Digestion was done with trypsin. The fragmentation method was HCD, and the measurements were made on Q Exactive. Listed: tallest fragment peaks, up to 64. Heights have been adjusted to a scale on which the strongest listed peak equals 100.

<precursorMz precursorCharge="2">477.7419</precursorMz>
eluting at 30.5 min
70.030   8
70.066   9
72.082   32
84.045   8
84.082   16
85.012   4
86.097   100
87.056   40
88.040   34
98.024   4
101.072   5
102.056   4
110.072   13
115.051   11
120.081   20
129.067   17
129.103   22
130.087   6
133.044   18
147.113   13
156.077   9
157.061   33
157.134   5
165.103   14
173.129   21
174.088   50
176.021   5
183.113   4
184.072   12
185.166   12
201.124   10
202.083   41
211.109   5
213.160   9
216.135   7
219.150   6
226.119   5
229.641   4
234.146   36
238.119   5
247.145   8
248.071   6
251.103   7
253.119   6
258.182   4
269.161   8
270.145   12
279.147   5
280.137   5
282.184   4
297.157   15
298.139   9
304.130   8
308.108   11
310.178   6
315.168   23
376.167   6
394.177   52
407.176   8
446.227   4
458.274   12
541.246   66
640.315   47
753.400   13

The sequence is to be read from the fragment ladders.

A precursor at m/z 477.7419 with charge 2+ means a neutral mass of 953.469 Da.

y series (read from the C-terminus; start 19.018, water plus a proton):
y1 147.113: +128.095 = K
y2 234.146: +87.033 = S
y3 394.177: +160.031 = C(+57.02)
y4 541.246: +147.069 = F
y5 640.315: +99.069 = V
y6 753.400: +113.085 = L/I
Mass difference, last y ion to MH+: 201.08 = a gap (could be N + S, in either order)

b ions read from the N-terminal end; the starting point is a proton (1.007):
b2 202.083: +201.076 = a gap (could be N + S, in either order)
b3 315.168: +113.085 = L/I

That gives [gap 201.076]LVFC[Carbamidomethyl]SK; these steps do not settle the rest. Mass does not tell L from I, so L stands for either.

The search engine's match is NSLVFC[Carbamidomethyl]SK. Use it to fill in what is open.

NS weighs 201.075, for the gap of 201.076.
Whole peptide: calculated 953.464 Da, measured 953.469.

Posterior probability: 0.99
Assignments: 72.082 Imm-V | 84.082 Imm-K-NH3 | 86.097 Imm-L/I | 87.056 a1 | 120.081 Imm-F | 129.103 y1-H2O | 130.087 y1-NH3 | 133.044 Imm-C(cam) | 147.113 y1 | 173.129 int SL-CO | 174.088 a2 | 183.113 int SL-H2O | 184.072 b2-H2O | 185.166 int LV-CO | 201.124 int SL | 202.083 b2 | 213.160 int LV | 216.135 y2-H2O | 219.150 int VF-CO | 234.146 y2 | 247.145 int VF | 248.071 int C[Carbamidomethyl]S | 297.157 b3-H2O | 298.139 b3-NH3 | 308.108 int FC[Carbamidomethyl] | 315.168 b3 | 376.167 y3-H2O | 394.177 y3 | 407.176 int VFC[Carbamidomethyl] | 541.246 y4 | 640.315 y5 | 753.400 y6